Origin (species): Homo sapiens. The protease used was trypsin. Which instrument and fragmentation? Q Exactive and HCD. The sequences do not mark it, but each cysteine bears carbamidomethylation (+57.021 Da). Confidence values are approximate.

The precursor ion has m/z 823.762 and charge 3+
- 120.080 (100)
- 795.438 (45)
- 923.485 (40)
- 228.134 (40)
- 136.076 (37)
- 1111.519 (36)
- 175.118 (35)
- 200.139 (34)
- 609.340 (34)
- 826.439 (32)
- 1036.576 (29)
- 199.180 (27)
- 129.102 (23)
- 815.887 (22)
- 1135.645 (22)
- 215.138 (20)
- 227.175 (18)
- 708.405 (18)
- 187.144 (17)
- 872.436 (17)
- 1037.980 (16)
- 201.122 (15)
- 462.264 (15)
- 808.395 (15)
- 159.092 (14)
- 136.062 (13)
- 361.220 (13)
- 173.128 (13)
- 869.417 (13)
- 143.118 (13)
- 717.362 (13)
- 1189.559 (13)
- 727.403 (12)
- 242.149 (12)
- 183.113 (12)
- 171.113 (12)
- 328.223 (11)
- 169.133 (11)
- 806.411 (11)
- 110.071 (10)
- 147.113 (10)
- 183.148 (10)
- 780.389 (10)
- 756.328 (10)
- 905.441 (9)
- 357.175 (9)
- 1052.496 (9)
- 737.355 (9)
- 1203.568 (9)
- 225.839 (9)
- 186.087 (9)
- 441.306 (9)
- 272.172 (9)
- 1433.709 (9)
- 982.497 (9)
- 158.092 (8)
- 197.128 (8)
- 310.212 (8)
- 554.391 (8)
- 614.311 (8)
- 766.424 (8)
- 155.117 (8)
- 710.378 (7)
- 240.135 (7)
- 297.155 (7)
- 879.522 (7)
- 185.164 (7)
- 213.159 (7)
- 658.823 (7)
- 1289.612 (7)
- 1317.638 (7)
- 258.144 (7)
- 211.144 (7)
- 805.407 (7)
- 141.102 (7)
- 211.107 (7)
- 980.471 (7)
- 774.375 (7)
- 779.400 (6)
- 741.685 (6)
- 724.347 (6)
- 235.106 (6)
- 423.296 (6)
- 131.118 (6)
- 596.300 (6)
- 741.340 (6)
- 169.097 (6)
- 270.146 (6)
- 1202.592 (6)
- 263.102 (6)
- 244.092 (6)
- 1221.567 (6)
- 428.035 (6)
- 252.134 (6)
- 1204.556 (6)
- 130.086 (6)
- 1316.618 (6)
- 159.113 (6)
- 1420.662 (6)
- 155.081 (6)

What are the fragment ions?
120.080 is Imm-F, 136.076 is Imm-Y, 158.092 is y1-NH3, 173.128 is internal-SL-CO, 175.118 is y1, 183.113 is internal-SL-H2O, 185.164 is internal-IV-CO, 199.180 is internal-LI-CO, 200.139 is a2, 201.122 is internal-SL, 211.107 is b2-NH3, 213.159 is internal-IV, 227.175 is internal-LI, 228.134 is b2, 240.135 is internal-GSL-H2O, 242.149 is internal-LQ, 258.144 is internal-GSL, 357.175 is b3, 361.220 is y3, 462.264 is y4, 596.300 is b6-H2O, 609.340 is y5, 614.311 is b6, 708.405 is y6, 710.378 is b7-NH3, 727.403 is b7, 795.438 is y7, 872.436 is b8-H2O, 923.485 is y8, 1036.576 is y9, 1135.645 is y10, 1203.568 is b11-H2O, 1204.556 is b11-NH3, 1221.567 is b11, 1316.618 is b12-H2O, 1317.638 is b12-NH3, 1433.709 is b13

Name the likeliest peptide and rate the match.
NLEGSLIYEDSIVLQSVFTSVR - 99%

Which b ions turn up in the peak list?
b2, b3, b6, b7, b11 and b13.